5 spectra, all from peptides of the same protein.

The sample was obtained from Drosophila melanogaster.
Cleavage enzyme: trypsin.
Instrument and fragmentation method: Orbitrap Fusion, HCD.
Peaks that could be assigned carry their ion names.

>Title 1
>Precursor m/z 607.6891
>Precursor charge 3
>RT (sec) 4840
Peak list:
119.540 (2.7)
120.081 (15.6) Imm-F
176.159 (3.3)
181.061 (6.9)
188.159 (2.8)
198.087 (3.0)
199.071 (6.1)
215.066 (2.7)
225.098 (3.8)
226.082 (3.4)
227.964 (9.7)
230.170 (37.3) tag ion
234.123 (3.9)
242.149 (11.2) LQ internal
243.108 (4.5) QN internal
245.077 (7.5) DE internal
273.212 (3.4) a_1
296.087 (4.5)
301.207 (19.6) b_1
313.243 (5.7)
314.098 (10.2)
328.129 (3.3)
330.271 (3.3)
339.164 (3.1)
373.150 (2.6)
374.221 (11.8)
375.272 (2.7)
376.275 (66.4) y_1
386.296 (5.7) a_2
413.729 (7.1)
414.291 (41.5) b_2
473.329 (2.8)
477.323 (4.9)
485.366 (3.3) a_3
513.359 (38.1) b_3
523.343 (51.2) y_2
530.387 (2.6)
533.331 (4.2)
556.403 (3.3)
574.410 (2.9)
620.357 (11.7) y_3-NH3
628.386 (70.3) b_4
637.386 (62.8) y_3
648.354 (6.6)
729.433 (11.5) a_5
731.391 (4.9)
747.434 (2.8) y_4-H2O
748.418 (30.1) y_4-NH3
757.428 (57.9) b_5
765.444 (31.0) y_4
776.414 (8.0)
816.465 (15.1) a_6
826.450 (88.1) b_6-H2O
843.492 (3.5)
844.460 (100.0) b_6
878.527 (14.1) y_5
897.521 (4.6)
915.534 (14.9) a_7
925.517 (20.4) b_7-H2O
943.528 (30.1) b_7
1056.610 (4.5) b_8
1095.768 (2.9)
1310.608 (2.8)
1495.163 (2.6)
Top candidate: (tmt)-AIVDESVLQNFK(tmt)
Confidence: 0.99

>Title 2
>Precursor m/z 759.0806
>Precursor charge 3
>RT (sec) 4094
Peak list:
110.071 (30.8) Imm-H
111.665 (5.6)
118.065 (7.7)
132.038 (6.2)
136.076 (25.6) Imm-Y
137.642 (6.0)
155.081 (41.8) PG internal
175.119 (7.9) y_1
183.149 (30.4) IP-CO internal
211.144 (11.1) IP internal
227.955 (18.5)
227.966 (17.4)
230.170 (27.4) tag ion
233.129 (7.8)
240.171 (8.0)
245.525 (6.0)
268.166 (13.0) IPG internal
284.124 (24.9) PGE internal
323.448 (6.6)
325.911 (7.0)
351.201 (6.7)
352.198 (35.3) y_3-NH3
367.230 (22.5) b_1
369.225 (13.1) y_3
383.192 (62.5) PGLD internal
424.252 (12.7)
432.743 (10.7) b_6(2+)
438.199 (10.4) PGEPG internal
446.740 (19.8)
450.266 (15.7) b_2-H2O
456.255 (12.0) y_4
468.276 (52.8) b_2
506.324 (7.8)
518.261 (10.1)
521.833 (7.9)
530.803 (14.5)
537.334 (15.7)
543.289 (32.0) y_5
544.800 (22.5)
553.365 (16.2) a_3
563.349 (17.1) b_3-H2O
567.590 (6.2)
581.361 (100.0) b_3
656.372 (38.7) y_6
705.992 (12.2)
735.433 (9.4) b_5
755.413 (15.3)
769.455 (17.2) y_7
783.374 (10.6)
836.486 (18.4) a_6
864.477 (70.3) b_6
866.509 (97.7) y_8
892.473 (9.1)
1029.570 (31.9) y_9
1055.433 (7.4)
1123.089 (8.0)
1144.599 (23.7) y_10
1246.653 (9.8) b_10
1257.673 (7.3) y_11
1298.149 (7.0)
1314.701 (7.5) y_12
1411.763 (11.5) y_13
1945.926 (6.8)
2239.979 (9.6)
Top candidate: (tmt)-HTIPGEPGLDYPILSSPPR
Confidence: 0.99

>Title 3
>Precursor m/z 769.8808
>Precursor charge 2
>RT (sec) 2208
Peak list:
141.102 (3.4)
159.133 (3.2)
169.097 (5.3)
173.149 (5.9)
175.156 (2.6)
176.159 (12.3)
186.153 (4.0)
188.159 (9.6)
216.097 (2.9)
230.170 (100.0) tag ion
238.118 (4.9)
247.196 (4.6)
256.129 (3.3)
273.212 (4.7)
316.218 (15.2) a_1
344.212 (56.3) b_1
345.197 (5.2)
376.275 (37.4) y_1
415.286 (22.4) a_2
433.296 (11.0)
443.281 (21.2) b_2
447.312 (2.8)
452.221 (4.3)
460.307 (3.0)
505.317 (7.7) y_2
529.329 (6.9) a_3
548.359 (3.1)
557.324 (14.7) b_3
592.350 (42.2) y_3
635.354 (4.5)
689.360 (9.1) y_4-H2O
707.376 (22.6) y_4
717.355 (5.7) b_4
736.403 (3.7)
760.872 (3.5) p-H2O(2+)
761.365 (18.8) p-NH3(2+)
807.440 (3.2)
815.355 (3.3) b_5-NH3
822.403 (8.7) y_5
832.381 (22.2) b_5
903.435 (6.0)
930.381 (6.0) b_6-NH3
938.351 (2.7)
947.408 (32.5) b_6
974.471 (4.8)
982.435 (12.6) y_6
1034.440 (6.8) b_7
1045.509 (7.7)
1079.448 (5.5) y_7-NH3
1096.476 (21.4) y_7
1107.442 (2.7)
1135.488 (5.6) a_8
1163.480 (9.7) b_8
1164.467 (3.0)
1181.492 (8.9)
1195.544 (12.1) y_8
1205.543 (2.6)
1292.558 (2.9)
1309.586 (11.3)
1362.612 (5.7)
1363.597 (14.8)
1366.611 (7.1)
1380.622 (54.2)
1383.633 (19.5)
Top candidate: (tmt)-NVNC(cam)DDSEK(tmt)
Confidence: 0.99

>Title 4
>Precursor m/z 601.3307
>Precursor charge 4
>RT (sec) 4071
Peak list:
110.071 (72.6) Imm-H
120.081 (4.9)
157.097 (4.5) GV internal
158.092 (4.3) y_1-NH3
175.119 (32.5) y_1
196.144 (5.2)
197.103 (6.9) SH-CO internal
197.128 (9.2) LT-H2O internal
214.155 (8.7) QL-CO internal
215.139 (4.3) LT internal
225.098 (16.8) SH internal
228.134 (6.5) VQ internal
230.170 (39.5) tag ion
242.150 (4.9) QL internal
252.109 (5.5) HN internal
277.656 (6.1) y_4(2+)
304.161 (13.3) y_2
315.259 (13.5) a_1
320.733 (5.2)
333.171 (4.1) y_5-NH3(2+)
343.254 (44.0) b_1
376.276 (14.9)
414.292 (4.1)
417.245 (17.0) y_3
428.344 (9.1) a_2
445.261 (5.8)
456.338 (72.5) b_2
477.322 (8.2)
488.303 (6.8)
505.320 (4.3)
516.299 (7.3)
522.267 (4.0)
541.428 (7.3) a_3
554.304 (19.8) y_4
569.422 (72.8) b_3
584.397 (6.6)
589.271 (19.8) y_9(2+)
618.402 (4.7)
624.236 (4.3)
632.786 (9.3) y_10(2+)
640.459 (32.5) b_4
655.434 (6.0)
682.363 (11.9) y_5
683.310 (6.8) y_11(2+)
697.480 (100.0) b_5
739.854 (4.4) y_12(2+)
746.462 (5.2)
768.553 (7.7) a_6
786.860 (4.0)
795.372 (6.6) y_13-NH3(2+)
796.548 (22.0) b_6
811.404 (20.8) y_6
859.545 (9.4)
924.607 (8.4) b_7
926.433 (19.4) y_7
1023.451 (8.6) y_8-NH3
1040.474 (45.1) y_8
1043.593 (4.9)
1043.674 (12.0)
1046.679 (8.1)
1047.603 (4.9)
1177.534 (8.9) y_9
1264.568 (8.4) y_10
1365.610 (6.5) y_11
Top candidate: (tmt)-LLLAGVQLTSHNDEQHLER
Confidence: 0.99

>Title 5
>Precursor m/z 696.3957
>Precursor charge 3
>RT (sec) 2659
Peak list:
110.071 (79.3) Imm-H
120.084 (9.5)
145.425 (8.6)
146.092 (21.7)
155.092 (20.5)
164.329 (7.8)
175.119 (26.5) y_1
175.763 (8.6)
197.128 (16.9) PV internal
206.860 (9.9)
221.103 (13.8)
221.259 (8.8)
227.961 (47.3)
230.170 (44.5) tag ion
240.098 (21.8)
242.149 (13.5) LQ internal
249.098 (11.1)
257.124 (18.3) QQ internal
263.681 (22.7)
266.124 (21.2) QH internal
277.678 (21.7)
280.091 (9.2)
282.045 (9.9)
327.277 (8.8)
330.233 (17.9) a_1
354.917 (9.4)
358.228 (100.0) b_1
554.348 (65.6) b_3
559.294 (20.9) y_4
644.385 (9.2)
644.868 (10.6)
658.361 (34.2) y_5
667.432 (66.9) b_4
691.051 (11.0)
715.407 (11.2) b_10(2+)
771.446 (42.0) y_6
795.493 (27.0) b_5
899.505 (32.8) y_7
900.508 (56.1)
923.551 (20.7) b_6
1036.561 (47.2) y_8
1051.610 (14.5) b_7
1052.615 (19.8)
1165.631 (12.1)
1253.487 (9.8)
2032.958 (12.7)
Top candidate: (tmt)-QPVLQQQHQLVQQQR
Confidence: 0.99

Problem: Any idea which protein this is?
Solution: Uncharacterized protein, isoform C (Dmel\CG5756, A1ZB32).

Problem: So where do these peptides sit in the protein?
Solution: HTIPGEPGLDYPILSSPPR (47-65), NVNCDDSEK (123-131), LLLAGVQLTSHNDEQHLER (521-539), AIVDESVLQNFK (858-869), QPVLQQQHQLVQQQR (1022-1036).

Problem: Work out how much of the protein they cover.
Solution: 74 of 1220 residues; coverage 6%.